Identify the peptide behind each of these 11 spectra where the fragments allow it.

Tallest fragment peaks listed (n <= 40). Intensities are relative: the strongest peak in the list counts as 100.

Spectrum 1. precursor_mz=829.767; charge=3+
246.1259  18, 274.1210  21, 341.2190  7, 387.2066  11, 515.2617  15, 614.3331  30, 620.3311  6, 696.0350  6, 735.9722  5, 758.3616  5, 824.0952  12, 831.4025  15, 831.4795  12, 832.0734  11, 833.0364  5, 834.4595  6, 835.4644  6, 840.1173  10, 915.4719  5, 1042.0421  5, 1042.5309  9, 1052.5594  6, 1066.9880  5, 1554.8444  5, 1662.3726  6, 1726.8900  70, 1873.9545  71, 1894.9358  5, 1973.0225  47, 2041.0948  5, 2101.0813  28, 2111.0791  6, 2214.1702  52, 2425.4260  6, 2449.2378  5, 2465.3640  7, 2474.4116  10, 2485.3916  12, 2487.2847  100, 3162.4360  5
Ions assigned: 1726.8900 = y14 | 1873.9545 = y15 | 1973.0225 = y16 | 2101.0813 = y17 | 2214.1702 = y18 | 274.1210 = b2 | 387.2066 = b3 | 515.2617 = b4 | 614.3331 = b5 | 1042.0421 = y17-H2O++ | 1042.5309 = y17-NH3++ | 246.1259 = a2 | 824.0952 = precursor-NH3+++ | 2487.2847 = precursor | 341.2190 = internal-IQV
Interpretation: C(cam)IIQVFPDEFHLQTLNPFLR [75%]; alternatively anything else [25%]

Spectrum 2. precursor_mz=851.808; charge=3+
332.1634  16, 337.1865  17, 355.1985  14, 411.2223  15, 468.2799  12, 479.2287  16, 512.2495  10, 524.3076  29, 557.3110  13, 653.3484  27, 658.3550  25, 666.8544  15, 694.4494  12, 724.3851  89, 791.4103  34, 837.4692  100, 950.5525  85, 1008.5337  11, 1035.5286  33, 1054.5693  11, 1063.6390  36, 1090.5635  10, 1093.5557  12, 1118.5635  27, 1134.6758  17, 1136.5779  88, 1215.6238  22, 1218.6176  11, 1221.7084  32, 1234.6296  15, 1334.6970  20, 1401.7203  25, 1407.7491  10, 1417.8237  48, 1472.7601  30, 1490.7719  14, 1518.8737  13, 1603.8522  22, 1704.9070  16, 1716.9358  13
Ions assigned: 411.2223 = y3 | 524.3076 = y4 | 653.3484 = y5 | 724.3851 = y6 | 837.4692 = y7 | 950.5525 = y8 | 1063.6390 = y9 | 1134.6758 = y10 | 1221.7084 = y11 | 1417.8237 = y13 | 1518.8737 = y14 | 332.1634 = b3 | 479.2287 = b4 | 791.4103 = b7 | 1035.5286 = b9 | 1136.5779 = b10 | 666.8544 = b12++ | 1490.7719 = b14 | 1603.8522 = b15 | 1716.9358 = b16 | 1118.5635 = b10-H2O | 1215.6238 = b11-H2O | 1401.7203 = b13-H2O | 1472.7601 = b14-H2O | 355.1985 = internal-PVSA | 468.2799 = internal-PVSAL
Interpretation: AM(ox)IFKPSPFTPVSALLLAEIYTK [99%]

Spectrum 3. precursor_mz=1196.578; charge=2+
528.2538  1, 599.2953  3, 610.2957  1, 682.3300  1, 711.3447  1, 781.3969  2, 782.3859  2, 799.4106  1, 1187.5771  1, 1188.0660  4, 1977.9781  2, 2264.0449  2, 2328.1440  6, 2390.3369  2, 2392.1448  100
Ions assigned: 610.2957 = y4 | 711.3447 = y5 | 782.3859 = y6 | 1977.9781 = y18 | 528.2538 = b4 | 599.2953 = b5 | 799.4106 = b7 | 682.3300 = b6-H2O | 781.3969 = b7-H2O | 1187.5771 = precursor-H2O++ | 1188.0660 = precursor-NH3++ | 2392.1448 = precursor
Interpretation: NNWLATVTLGQAGM(ox)HATYYHK [85%]; alternatively anything else [15%]

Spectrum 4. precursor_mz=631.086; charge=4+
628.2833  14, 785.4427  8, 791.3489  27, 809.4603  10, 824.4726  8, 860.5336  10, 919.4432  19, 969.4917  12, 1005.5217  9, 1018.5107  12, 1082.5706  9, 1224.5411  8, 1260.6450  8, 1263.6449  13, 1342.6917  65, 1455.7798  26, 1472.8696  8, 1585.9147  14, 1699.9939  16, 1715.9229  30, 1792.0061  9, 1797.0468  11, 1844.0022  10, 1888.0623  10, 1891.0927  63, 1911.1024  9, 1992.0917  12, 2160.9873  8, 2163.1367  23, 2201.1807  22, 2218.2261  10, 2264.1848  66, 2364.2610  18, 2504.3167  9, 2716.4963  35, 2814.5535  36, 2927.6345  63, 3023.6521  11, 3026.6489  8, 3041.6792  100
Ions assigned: 809.4603 = y7 | 969.4917 = y8 | 1082.5706 = y9 | 2163.1367 = y19 | 2264.1848 = y20
Interpretation: GTVTEM(ox)AVHVATILLC(cam)GHNQILK [60%]; alternatively anything else [40%]

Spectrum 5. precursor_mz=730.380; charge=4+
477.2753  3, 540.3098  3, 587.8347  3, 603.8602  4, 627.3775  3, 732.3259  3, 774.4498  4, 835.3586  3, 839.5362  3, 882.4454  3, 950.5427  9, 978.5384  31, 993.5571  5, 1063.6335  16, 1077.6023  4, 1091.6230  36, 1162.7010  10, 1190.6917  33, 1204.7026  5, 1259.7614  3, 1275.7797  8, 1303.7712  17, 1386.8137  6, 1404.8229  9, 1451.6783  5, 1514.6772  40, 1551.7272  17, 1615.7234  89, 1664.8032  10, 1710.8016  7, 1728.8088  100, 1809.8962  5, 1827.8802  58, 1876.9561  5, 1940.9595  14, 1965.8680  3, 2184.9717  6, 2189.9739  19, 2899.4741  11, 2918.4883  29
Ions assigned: 1514.6772 = y13 | 1615.7234 = y14 | 1728.8088 = y15 | 1827.8802 = y16 | 1940.9595 = y17 | 978.5384 = b9 | 1091.6230 = b10 | 1190.6917 = b11 | 1303.7712 = b12 | 1404.8229 = b13 | 1551.7272 = y14-CH4SO | 1664.8032 = y15-CH4SO | 1710.8016 = y15-H2O | 1876.9561 = y17-CH4SO | 1386.8137 = b13-H2O | 950.5427 = a9 | 1063.6335 = a10 | 1162.7010 = a11 | 1275.7797 = a12 | 2918.4883 = precursor
Interpretation: GFFKKGDVVIVLTGW(diox)RPGSGFTNTM(ox)R [20%]; alternatively GFFKKGDVVIVLTGW(diox)RP(ox)GSGFTNTMR [15%]; alternatively anything else [65%]

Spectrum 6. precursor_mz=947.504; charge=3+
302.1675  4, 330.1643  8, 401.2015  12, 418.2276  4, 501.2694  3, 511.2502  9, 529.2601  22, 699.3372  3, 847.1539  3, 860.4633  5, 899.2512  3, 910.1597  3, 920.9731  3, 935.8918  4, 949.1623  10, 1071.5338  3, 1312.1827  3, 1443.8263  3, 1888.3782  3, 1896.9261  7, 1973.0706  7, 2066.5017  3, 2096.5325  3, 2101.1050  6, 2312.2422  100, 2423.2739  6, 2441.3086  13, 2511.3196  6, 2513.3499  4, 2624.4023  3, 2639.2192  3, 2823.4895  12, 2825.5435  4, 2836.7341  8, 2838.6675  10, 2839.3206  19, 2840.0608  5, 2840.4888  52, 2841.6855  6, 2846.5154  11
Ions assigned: 860.4633 = y7 | 1443.8263 = y12 | 1973.0706 = y17 | 2312.2422 = y20 | 2511.3196 = y22 | 2624.4023 = y23 | 330.1643 = b3 | 401.2015 = b4 | 529.2601 = b5 | 699.3372 = b13++ | 1312.1827 = b23++ | 2423.2739 = y21-NH3 | 511.2502 = b5-H2O | 302.1675 = a3 | 2840.4888 = precursor
Interpretation: SELAQPLESGTHFPLFLLC(cam)LQQLAK [90%]

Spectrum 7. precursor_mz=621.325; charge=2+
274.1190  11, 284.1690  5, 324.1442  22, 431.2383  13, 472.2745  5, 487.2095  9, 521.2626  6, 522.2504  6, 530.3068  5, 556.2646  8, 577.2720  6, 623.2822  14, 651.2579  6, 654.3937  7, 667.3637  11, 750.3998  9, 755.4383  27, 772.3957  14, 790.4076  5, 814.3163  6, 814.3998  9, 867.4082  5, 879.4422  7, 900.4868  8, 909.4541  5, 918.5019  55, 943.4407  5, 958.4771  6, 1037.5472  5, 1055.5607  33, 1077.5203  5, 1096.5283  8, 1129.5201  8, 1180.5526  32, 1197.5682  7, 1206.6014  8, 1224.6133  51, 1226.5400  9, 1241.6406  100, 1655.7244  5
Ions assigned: 284.1690 = y2 | 654.3937 = y6 | 755.4383 = y7 | 918.5019 = y8 | 1055.5607 = y9 | 324.1442 = b2 | 487.2095 = b3 | 958.4771 = b8 | 900.4868 = y8-H2O | 1037.5472 = y9-H2O | 1077.5203 = b9-H2O | 1241.6406 = precursor
Interpretation: WHYTGSLLHK [99%]

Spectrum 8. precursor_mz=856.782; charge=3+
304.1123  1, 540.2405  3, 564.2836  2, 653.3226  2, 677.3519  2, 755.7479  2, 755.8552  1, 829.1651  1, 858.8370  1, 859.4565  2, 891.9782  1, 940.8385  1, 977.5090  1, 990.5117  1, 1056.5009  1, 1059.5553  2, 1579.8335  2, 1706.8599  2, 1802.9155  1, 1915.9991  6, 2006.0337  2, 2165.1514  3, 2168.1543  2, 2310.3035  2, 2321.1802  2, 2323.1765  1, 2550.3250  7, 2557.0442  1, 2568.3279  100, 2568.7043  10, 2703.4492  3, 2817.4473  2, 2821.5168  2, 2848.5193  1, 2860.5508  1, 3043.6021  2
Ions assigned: 990.5117 = y9 | 564.2836 = y10++ | 1802.9155 = y16 | 1915.9991 = y17 | 755.7479 = y20+++ | 304.1123 = b3 | 540.2405 = b5 | 653.3226 = b6 | 2006.0337 = b18 | 2321.1802 = b21 | 2568.3279 = precursor
Interpretation: STDVHIINLSLTFHGQELLSDTK [90%]

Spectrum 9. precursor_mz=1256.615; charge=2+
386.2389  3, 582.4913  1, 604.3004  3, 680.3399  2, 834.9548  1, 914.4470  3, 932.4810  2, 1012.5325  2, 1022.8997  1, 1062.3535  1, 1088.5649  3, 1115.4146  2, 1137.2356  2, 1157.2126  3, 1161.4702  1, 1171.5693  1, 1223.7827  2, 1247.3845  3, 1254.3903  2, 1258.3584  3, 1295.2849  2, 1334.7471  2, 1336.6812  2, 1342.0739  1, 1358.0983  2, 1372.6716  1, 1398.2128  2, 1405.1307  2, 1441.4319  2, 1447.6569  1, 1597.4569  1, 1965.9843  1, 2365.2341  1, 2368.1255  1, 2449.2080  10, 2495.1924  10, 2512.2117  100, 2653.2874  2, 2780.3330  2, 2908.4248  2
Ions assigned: 386.2389 = y4 | 680.3399 = y6 | 914.4470 = y8 | 2512.2117 = precursor
Interpretation: LEITMLSQGVSM(diox)LYSFFM(ox)PAAK [25%]; alternatively LEITM(diox)LSQGVSMLYSFFM(ox)PAAK [15%]; alternatively anything else [60%]

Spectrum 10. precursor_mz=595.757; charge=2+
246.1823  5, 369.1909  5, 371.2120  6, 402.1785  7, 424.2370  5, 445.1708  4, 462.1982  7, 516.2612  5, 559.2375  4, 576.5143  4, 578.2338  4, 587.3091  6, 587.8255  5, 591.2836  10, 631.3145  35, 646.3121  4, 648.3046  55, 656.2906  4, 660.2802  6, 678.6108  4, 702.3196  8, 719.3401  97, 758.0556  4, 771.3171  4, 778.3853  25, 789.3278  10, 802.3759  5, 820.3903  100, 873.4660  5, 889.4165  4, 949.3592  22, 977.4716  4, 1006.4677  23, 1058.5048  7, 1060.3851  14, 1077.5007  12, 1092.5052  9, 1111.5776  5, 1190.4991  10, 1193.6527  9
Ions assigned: 559.2375 = y4 | 660.2802 = y5 | 789.3278 = y6 | 949.3592 = y7 | 402.1785 = b3 | 771.3171 = y6-H2O | 1060.3851 = y8-NH3 | 1190.4991 = precursor
Interpretation: LQC(cam)ETC(cam)HSR [90%]

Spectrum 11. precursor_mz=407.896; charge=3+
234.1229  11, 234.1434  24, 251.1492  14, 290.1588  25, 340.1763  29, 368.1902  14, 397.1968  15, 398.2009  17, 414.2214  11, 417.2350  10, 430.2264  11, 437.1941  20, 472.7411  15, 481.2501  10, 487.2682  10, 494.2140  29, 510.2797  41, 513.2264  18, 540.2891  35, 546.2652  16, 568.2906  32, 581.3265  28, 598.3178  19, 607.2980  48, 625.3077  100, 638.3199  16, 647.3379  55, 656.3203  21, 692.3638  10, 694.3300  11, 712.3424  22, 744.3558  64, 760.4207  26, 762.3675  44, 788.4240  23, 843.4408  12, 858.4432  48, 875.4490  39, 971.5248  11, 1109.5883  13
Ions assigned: 234.1434 = y2 | 581.3265 = y5 | 858.4432 = y8 | 971.5248 = y9 | 251.1492 = b2 | 788.4240 = b7 | 875.4490 = b8 | 417.2350 = y4-NH3 | 647.3379 = y6-NH3 | 760.4207 = a7
Interpretation: LHLGHT(-h2o)FSLSK [85%]; alternatively anything else [15%]

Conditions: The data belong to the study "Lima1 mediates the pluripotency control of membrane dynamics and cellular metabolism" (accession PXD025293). organism=Mus musculus. Digest: trypsin. Source instrument: timsTOF Pro. Where isotope peaks gave a fragment's charge, it was converted to its singly charged m/z.